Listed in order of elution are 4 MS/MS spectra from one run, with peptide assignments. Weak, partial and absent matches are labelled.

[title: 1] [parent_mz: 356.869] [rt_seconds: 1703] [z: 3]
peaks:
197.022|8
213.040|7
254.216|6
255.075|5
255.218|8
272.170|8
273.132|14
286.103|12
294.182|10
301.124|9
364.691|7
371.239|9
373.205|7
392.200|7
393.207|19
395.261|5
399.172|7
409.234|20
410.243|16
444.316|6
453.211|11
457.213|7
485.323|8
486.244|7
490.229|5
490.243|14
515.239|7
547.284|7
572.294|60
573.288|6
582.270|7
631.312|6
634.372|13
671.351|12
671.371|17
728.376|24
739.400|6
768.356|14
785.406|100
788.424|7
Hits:
1. ILGGFAPEHK (confidence 30%)
2. GNERILNPR (confidence 5%)
The fragments do not clearly separate these candidates.
Assignments for the first candidate:
364.691,y6^2
393.207,y7^2
728.376,y6
768.356,y7-NH3
785.406,b8

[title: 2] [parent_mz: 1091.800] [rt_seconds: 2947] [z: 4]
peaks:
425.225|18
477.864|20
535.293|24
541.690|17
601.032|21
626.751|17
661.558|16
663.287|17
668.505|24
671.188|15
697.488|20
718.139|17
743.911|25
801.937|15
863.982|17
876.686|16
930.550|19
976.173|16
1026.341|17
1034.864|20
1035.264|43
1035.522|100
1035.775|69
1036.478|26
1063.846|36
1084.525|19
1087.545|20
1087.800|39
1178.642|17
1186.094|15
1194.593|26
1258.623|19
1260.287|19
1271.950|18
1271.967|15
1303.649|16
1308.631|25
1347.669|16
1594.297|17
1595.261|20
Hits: no peptide assigned

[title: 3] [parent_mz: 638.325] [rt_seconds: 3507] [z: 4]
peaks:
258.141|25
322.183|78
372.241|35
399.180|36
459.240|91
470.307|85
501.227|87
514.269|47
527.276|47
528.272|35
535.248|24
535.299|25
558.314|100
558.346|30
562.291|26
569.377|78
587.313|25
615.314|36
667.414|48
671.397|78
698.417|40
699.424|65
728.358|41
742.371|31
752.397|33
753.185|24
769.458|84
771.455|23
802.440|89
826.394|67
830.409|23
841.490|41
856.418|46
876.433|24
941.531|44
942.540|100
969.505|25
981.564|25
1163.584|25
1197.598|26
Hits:
1. REDIVDTM(ox)VFKPSDVMLVHFR (confidence 90%)
PTMs: oxidation on M8; Bond coverage: 8 of 20
Assignments:
322.183,y2
459.240,y3
514.269,b4
558.314,y4
671.397,y5
728.358,b6
802.440,y6
1197.598,y20^2

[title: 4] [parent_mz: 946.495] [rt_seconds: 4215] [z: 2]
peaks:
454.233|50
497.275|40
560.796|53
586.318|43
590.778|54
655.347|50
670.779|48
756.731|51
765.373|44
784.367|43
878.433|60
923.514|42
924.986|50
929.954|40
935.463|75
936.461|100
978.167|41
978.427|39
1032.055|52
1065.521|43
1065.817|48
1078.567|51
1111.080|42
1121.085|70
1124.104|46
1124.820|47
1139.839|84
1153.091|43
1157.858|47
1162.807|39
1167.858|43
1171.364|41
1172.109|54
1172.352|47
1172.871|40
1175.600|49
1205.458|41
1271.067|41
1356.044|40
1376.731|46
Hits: unidentified

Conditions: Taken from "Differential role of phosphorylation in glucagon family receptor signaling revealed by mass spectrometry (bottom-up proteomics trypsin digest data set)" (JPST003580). Source organism: Homo sapiens. FreeStyle 293-F lysates; anti-FLAG (or streptavidin) enrichment on AssayMap Bravo; reduction, alkylation, trypsin/Lys-C digest; nanoElute C18 80 min gradient on timsTOF Pro, DDA-PASEF and DIA-PASEF; Mascot search and Skyline quantification. The proteins had been digested by trypsin.